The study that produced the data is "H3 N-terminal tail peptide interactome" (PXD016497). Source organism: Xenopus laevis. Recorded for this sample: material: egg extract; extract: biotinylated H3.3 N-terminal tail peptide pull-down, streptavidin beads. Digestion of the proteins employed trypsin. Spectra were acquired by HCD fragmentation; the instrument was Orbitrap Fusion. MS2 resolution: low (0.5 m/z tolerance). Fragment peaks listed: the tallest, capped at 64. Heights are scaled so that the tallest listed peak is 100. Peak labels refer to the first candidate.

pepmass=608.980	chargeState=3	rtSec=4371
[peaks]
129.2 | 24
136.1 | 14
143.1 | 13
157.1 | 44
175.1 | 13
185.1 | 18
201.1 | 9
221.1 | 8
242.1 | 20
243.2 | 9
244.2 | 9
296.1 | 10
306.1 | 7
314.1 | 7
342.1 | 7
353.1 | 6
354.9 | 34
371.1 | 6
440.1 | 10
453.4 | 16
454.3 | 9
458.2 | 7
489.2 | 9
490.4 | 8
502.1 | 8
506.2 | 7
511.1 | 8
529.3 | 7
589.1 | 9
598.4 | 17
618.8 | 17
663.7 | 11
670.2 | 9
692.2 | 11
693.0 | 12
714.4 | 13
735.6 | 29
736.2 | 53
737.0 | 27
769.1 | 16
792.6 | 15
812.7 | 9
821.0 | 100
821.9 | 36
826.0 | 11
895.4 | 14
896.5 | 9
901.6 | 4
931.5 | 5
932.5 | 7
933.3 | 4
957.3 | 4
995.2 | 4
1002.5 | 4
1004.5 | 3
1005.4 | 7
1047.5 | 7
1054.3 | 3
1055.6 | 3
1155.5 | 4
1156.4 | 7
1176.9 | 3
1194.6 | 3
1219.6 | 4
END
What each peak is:
a2 or y1-H2O: 157.1
y1: 175.1
b2: 185.1
b3: 242.1
y4++: 296.1
b4: 354.9
y8++: 511.1
b6: 589.1
y10++: 618.8
y11++: 692.2
y12++: 736.2
y13++: 792.6
y14++: 821.0
b15++: 826.0
y8-NH3: 1004.5
y10-NH3: 1219.6
Best hit: AIGISFSQDAEDRIFR - 99%
Chemical formula: C80H125N23O26; Matched intensity: 44%; Observed mass: 1823.918 Da; Order not fixed by the main ion series: A1-I2, S7-Q8, D9-D12, R13-F15